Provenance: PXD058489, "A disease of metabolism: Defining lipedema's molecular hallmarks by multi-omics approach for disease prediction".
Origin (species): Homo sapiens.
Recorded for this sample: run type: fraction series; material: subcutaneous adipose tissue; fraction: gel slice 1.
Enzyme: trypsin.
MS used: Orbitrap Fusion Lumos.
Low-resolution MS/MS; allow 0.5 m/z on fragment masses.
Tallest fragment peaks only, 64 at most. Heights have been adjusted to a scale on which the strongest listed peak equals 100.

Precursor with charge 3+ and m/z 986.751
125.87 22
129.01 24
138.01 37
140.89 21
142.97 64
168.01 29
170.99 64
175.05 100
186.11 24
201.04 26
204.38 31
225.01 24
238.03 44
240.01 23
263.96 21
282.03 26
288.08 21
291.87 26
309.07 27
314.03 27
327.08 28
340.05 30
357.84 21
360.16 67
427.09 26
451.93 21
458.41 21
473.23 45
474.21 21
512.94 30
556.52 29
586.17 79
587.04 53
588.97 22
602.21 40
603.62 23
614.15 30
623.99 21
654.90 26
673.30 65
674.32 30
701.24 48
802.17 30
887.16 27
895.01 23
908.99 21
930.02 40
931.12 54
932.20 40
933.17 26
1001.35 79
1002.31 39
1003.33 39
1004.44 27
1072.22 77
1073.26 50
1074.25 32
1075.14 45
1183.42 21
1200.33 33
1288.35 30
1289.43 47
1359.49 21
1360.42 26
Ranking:
- KQDDADQDM[+15.9949]M[+15.9949]MAGMASQAAQEAEINAR, 20%
- KQDDADQDM[+15.9949]MMAGM[+15.9949]ASQAAQEAEINAR, 20%
- KQDDADQDMM[+15.9949]MAGM[+15.9949]ASQAAQEAEINAR, 15%
- KQDDADQDMMM[+15.9949]AGM[+15.9949]ASQAAQEAEINAR, 15%
Interpreted peaks under the best match:
129.01 → b2++
175.05 → y1
240.01 → b2-NH3
360.16 → y3
473.23 → y4
602.21 → y5
673.30 → y6
674.32 → y6 M+1
802.17 → y7
1001.35 → y9
1002.31 → y9 M+1
1072.22 → y10
1073.26 → y10 M+1
1183.42 → y11-NH3
1200.33 → y11